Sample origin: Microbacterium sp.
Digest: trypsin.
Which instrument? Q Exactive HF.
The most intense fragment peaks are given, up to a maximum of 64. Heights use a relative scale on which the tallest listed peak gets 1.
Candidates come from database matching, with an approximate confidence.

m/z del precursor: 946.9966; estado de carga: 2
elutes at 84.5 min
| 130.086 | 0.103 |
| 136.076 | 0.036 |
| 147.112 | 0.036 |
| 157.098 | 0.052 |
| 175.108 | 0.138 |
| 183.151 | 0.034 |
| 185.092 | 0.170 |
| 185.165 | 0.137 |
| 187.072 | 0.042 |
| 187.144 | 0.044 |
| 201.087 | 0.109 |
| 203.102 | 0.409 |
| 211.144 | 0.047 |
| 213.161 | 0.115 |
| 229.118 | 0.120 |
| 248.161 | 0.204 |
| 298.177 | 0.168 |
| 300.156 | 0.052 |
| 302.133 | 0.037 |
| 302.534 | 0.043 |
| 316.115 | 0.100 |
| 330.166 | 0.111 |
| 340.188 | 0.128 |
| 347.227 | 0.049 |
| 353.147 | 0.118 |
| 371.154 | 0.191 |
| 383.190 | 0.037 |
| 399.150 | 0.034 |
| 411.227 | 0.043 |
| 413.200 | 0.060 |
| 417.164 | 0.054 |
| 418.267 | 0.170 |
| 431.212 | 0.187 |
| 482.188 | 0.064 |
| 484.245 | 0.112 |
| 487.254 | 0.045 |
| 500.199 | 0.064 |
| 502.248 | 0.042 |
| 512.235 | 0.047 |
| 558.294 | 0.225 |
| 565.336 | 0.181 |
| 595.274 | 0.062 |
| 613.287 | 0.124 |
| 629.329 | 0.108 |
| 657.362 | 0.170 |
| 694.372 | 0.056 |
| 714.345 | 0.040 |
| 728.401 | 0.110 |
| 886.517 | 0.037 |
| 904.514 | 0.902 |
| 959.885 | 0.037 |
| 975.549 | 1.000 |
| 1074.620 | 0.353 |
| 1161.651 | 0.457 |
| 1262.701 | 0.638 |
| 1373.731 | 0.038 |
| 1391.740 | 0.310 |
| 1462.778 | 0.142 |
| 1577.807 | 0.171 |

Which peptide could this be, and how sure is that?
* TTIDAETSVAPLEFAVTK [0.99]

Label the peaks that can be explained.
- 130.086: y(1)-NH3
- 147.112: y(1)
- 175.108: a(2)
- 183.151: int. PL-CO
- 185.092: b(2)-H2O
- 187.072: int. DA
- 201.087: int. AE
- 203.102: b(2)
- 211.144: int. PL
- 229.118: int. ID
- 248.161: y(2)
- 298.177: b(3)-H2O
- 300.156: int. IDA
- 302.133: int. AET
- 316.115: int. DAE
- 330.166: int. TID
- 340.188: int. PLE
- 347.227: y(3)
- 411.227: int. APLE
- 413.200: b(4)-H2O
- 417.164: int. DAET
- 418.267: y(4)
- 431.212: b(4)
- 484.245: b(5)-H2O
- 487.254: int. PLEF
- 502.248: b(5)
- 558.294: int. PLEFA
- 565.336: y(5)
- 613.287: b(6)-H2O
- 657.362: int. PLEFAV
- 694.372: y(6)
- 904.514: y(8)
- 975.549: y(9)
- 1074.620: y(10)
- 1161.651: y(11)
- 1262.701: y(12)
- 1373.731: y(13)-H2O
- 1391.740: y(13)
- 1462.778: y(14)
- 1577.807: y(15)